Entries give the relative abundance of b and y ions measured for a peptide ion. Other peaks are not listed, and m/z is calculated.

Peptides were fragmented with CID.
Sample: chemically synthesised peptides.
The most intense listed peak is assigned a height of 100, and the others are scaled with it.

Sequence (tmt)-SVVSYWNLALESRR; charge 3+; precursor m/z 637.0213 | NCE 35
209.630: 13 [y3^2+], 317.202: 3 [b1], 330.693: 7 [y5^2+], 366.212: 17 [y6^2+], 416.271: 10 [b2], 418.252: 7 [y3], 422.754: 7 [y7^2+], 479.775: 10 [y8^2+],
515.339: 20 [b3], 547.295: 17 [y4], 572.815: 17 [y9^2+], 602.371: 27 [b4], 654.346: 10 [y10^2+], 660.379: 20 [y5], 697.862: 3 [y11^2+], 731.416: 20 [y6],
747.397: 33 [y12^2+], 765.434: 70 [b5], 796.931: 20 [y13^2+], 844.500: 20 [y7], 867.972: 100 [b13^2+], 951.514: 17 [b6], 1065.557: 17 [b7], 1491.804: 10 [b11]

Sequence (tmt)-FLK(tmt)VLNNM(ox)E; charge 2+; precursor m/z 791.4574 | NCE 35
295.096: 6 [y2], 377.239: 14 [b1], 409.139: 6 [y3], 473.828: 23 [b4^2+], 490.323: 16 [b2], 523.182: 8 [y4], 530.370: 38 [b5^2+], 546.800: 3 [y7^2+],
587.392: 49 [b6^2+], 603.342: 10 [y8^2+], 636.266: 14 [y5], 644.413: 100 [b7^2+], 717.931: 43 [b8^2+], 735.334: 71 [y6], 847.581: 26 [b3], 946.649: 32 [b4],
1059.733: 40 [b5], 1092.592: 12 [y7], 1173.776: 19 [b6], 1205.676: 11 [y8], 1287.819: 4 [b7]

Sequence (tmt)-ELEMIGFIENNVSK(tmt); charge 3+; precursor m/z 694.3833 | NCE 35
376.276: 21 [y1], 395.735: 2 [y5^2+], 463.308: 100 [y2], 516.798: 3 [y7^2+], 562.376: 16 [y3], 601.339: 5 [b3], 618.843: 3 [y9^2+], 675.385: 7 [y10^2+],
676.419: 14 [y4], 732.380: 5 [b4], 790.462: 7 [y5], 845.464: 14 [b5], 902.485: 16 [b6], 919.505: 7 [y6], 1049.554: 12 [b7], 1162.638: 7 [b8],
1291.681: 3 [b9]

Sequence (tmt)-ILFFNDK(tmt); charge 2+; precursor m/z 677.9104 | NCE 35
343.254: 55 [b1], 376.276: 100 [y1], 456.338: 50 [b2], 491.303: 10 [y2], 603.407: 43 [b3], 605.346: 25 [y3], 750.475: 15 [b4], 752.414: 44 [y4],
864.518: 9 [b5], 899.482: 59 [y5], 979.545: 96 [b6], 1012.567: 75 [y6]

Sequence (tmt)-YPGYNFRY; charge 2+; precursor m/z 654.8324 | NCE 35
338.182: 1 [y2], 393.234: 61 [b1], 458.719: 11 [y7^2+], 485.251: 3 [y3], 490.286: 2 [b2], 547.308: 9 [b3], 564.295: 58 [b7^2+], 599.294: 1 [y4],
710.371: 7 [b4], 819.378: 3 [y6], 824.414: 16 [b5], 916.431: 100 [y7], 971.482: 8 [b6]

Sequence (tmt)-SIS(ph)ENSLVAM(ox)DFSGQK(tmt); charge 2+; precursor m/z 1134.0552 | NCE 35
376.276: 11 [y1], 430.286: 11 [b2], 504.334: 4 [y2], 561.356: 15 [y3], 564.781: 1 [y8^2+], 648.388: 13 [y4], 714.374: 3 [y11^2+], 726.327: 4 [b4],
795.456: 100 [y5], 840.370: 10 [b5], 910.483: 24 [y6], 927.402: 9 [b6], 975.958: 5 [y15^2+], 1040.486: 62 [b7], 1057.519: 19 [y7], 1139.555: 9 [b8],
1210.592: 10 [b9], 1227.624: 27 [y9], 1340.708: 12 [y10], 1357.627: 7 [b10], 1427.740: 13 [y11], 1472.654: 20 [b11], 1541.783: 15 [y12], 1619.723: 3 [b12],
1670.826: 15 [y13], 1837.824: 4 [y14], 1891.835: 4 [b15], 1950.908: 1 [y15]

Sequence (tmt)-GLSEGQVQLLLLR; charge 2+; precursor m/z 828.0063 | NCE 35
287.192: 22 [b1], 288.203: 5 [y2], 400.276: 35 [b2], 401.287: 18 [y3], 427.795: 2 [y7^2+], 487.308: 28 [b3], 491.824: 1 [y8^2+], 514.371: 22 [y4],
520.335: 2 [y9^2+], 616.350: 61 [b4], 627.455: 23 [y5], 628.372: 9 [y11^2+], 673.372: 16 [b5], 755.514: 26 [y6], 801.430: 94 [b6], 854.582: 22 [y7],
900.499: 39 [b7], 982.641: 16 [y8], 1028.557: 59 [b8], 1039.662: 100 [y9], 1141.641: 41 [b9], 1168.705: 28 [y10], 1254.725: 41 [b10], 1255.737: 80 [y11],
1367.810: 32 [b11], 1368.821: 26 [y12], 1480.894: 24 [b12]

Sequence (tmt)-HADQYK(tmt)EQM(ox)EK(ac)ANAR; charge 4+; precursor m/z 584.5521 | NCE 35
175.119: 1 [y1], 246.156: 4 [y2], 277.150: 13 [b3^2+], 301.174: 3 [y5^2+], 341.180: 26 [b4^2+], 360.199: 16 [y3], 365.696: 2 [y6^2+], 367.229: 6 [b1],
401.229: 36 [b6^3+], 422.711: 13 [b5^2+], 431.236: 52 [y4], 438.266: 8 [b2], 439.213: 18 [y7^2+], 444.243: 34 [b7^3+], 486.930: 83 [b8^3+], 497.931: 2 [y10^3+],
503.243: 9 [y8^2+], 535.941: 100 [b9^3+], 552.286: 10 [y11^3+], 553.293: 21 [b3], 567.764: 7 [y9^2+], 594.972: 1 [y12^3+], 601.342: 82 [y5], 633.314: 1 [y13^3+],
635.657: 62 [b11^3+], 656.993: 5 [y14^3+], 659.336: 20 [b12^3+], 665.861: 54 [b7^2+], 681.352: 14 [b4], 697.351: 10 [b13^3+], 721.030: 17 [b14^3+], 730.384: 97 [y6],
746.393: 25 [y10^2+], 803.408: 13 [b9^2+], 827.925: 11 [y11^2+], 844.415: 4 [b5], 867.930: 11 [b10^2+], 877.420: 35 [y7], 891.954: 9 [y12^2+], 988.501: 3 [b12^2+],
1005.478: 5 [y8], 1134.521: 4 [y9]

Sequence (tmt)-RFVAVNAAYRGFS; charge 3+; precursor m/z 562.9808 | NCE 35
193.639: 4 [b1^2+], 253.118: 7 [y2], 267.173: 4 [b2^2+], 315.156: 4 [y5^2+], 316.708: 9 [b3^2+], 352.226: 31 [b4^2+], 386.271: 7 [b1], 401.760: 31 [b5^2+],
443.214: 9 [y8^2+], 458.782: 40 [b6^2+], 466.241: 7 [y4], 492.749: 7 [y9^2+], 494.301: 38 [b7^2+], 528.267: 100 [y10^2+], 529.819: 78 [b8^2+], 533.340: 38 [b2],
611.351: 20 [b9^2+], 629.304: 40 [y5], 632.408: 7 [b3], 651.336: 2 [y12^2+], 689.401: 4 [b10^2+], 700.341: 58 [y6], 703.445: 20 [b4], 717.912: 4 [b11^2+],
771.378: 93 [y7], 791.446: 9 [b12^2+], 802.514: 16 [b5], 885.421: 36 [y8], 916.557: 4 [b6], 984.490: 4 [y9], 987.594: 4 [b7], 1055.527: 2 [y10],
1058.631: 2 [b8]

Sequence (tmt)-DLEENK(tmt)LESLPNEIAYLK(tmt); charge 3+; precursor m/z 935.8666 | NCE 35
345.197: 59 [b1], 376.276: 26 [y1], 458.281: 6 [b2], 489.360: 26 [y2], 587.324: 9 [b3], 588.845: 4 [y8^2+], 594.337: 9 [b6^2+], 645.387: 5 [y9^2+],
650.879: 20 [b7^2+], 652.423: 28 [y3], 688.903: 7 [y10^2+], 715.401: 56 [b8^2+], 716.366: 18 [b4], 723.460: 35 [y4], 753.424: 2 [y11^2+], 758.917: 39 [b9^2+],
809.966: 5 [y12^2+], 815.459: 100 [b10^2+], 830.409: 6 [b5], 836.544: 29 [y5], 863.985: 9 [b11^2+], 921.006: 24 [b12^2+], 965.587: 7 [y6], 985.528: 40 [b13^2+],
988.595: 2 [y13^2+], 1042.070: 11 [b14^2+], 1077.588: 46 [b15^2+], 1079.630: 6 [y7], 1159.120: 12 [b16^2+], 1174.659: 2 [y16^2+], 1176.683: 94 [y8], 1187.667: 2 [b6],
1215.662: 11 [b17^2+], 1231.201: 85 [y17^2+], 1289.767: 26 [y9], 1300.751: 1 [b7], 1376.799: 11 [y10], 1429.794: 2 [b8], 1505.841: 6 [y11], 1618.925: 2 [y12],
1629.910: 12 [b10]

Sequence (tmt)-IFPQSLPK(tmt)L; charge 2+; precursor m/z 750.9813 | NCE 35
343.254: 47 [b1], 489.360: 5 [y2], 490.323: 64 [b2], 506.324: 3 [y7^2+], 579.858: 3 [y8^2+], 586.413: 86 [y3], 587.375: 21 [b3], 685.434: 18 [b8^2+],
699.497: 12 [y4], 715.434: 7 [b4], 786.529: 16 [y5], 802.466: 14 [b5], 914.587: 6 [y6], 915.550: 30 [b6], 1011.640: 100 [y7], 1012.603: 48 [b7],
1158.708: 45 [y8]